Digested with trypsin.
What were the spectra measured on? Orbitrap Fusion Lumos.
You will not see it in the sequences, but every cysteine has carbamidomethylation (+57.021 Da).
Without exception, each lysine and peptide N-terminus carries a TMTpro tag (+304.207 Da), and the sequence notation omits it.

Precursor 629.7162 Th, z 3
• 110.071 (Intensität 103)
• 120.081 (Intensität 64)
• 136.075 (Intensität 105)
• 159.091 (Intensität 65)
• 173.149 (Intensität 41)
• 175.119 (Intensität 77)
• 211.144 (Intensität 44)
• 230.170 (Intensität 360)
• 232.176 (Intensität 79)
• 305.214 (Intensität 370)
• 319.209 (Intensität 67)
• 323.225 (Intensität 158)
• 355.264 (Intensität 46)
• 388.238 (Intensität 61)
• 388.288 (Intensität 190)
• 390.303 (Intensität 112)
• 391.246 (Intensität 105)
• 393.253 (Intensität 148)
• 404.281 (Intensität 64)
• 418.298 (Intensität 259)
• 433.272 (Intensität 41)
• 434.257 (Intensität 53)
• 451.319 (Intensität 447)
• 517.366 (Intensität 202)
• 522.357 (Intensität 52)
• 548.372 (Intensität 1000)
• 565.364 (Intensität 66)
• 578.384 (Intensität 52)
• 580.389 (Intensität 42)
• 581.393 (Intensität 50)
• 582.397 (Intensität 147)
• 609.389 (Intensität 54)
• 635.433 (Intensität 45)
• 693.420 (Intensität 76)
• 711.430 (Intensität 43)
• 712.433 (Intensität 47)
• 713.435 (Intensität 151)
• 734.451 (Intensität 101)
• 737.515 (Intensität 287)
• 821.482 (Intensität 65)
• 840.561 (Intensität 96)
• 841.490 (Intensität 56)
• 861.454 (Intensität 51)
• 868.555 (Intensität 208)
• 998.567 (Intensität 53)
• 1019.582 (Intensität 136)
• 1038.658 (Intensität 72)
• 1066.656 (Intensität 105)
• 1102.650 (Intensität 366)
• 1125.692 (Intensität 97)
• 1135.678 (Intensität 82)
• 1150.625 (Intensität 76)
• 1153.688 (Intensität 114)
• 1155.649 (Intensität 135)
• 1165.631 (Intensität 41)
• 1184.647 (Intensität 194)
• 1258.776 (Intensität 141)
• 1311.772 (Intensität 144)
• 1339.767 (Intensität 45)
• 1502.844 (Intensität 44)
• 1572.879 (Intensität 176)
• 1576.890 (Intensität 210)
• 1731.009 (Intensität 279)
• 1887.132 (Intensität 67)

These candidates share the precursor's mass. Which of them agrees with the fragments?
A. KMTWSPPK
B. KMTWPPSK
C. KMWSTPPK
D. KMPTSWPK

Answer: D (KMPTSWPK).

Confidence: 0.99
Assigned peaks: y(1)+ at 451.319; y(2)+ at 548.372; y(3)+ at 734.451; y(4)+ at 821.482; y(6)+ at 1019.582; y(7)+ at 1150.625; b(1)+ at 737.515; b(2)+ at 868.555; b(4)+ at 1066.656; b(5)+ at 1153.688; b(6)+ at 1339.767; b(5)-H2O+ at 1135.678; a(2)+ at 840.561; a(4)+ at 1038.658; a(5)+ at 1125.692; a(6)+ at 1311.772; precursor+ at 1887.132; immonium W at 159.091; tag ion at 305.214